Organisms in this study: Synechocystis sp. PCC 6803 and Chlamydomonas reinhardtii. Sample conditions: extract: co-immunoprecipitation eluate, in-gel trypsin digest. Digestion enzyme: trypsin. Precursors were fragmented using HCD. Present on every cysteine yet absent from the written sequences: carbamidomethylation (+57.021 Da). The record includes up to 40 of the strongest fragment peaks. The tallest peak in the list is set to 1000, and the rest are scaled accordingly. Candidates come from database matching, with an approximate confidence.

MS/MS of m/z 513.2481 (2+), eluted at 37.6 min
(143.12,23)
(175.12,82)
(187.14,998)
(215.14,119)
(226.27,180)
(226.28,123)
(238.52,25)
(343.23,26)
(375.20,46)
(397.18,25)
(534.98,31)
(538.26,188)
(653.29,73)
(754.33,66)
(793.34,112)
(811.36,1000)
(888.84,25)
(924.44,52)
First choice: TLGTDYAER
Certainty: confident, 99%
Mods: none
Chemical formula: C43H68N12O17
Theoretical neutral mass: 1024.4825 Da
Precursor mass error: -0.9 ppm
Bonds covered: 7 of 8
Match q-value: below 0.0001
Organism: Chlamydomonas reinhardtii
Stretches of unproven order: A7-E8
Fragment ions: 811.36 = y7, 187.14 = a2, 538.26 = y4, 215.14 = b2, 793.34 = y7-H2O, 175.12 = y1, 653.29 = y5, 754.33 = y6, 924.44 = y8, 375.20 = y3, 397.18 = y7-H2O^2